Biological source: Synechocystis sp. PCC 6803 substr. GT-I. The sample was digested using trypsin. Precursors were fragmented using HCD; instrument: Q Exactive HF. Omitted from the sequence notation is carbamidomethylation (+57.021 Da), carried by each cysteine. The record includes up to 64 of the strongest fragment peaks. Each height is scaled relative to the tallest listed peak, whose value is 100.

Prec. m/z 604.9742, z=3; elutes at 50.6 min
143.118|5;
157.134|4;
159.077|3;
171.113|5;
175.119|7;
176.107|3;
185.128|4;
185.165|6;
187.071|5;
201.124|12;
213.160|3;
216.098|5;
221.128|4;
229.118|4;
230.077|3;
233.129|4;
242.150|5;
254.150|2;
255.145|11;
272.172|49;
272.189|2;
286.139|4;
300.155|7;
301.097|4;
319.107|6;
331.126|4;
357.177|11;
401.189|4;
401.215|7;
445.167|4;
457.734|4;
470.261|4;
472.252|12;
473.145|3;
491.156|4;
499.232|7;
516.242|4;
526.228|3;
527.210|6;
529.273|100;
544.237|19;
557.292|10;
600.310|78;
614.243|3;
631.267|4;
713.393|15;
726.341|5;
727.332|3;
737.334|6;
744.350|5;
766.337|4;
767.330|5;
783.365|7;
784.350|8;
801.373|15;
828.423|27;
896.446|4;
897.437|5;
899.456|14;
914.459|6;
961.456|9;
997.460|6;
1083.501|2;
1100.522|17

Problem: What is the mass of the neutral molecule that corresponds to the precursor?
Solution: Mass (neutral) 1811.901 Da, computed as (m/z − 1.00728) × 3.

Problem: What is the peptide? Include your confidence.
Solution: TNN[Deamidated]NVSLGLADLAGAEPR
Confidence in the match: 0.90

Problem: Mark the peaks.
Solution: 143.118: int. LG-28; 157.134: int. LA-28; 159.077: int. AD-28; 171.113: int. LG; 175.119: y1; 185.128: int. LA; 187.071: int. AD; 201.124: int. SL; 216.098: b2; 229.118: int. DL; 230.077: int. NN[Deamidated]; 242.150: int. GLA; 255.145: y2-17; 272.172: y2; 300.155: int. LAD; 331.126: b3; 357.177: int. GLAD; 401.215: y3; 445.167: b4; 472.252: y4; 516.242: a5; 526.228: b5-18; 527.210: b5-17; 529.273: y5; 544.237: b5; 600.310: y6; 614.243: b6-17; 631.267: b6; 713.393: y7; 726.341: b7-18; 727.332: b7-17; 744.350: b7; 783.365: b8-18; 784.350: b8-17; 801.373: b8; 828.423: y8; 896.446: b9-18; 897.437: b9-17; 899.456: y9; 914.459: b9; 1083.501: b11-17; 1100.522: b11

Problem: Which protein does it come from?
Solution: Photosystem II extrinsic protein V (psbV, Q55013), residues 73 to 90.

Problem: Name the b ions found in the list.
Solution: b2, b3, b4, b5, b6, b7, b8, b9 and b11.

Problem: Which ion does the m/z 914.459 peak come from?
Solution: The identity of the m/z 914.459 peak is b9: the first 9 residues (TNNNVSLGL), charge 1+.

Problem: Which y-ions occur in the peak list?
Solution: y1, y2, y3, y4, y5, y6, y7, y8 and y9.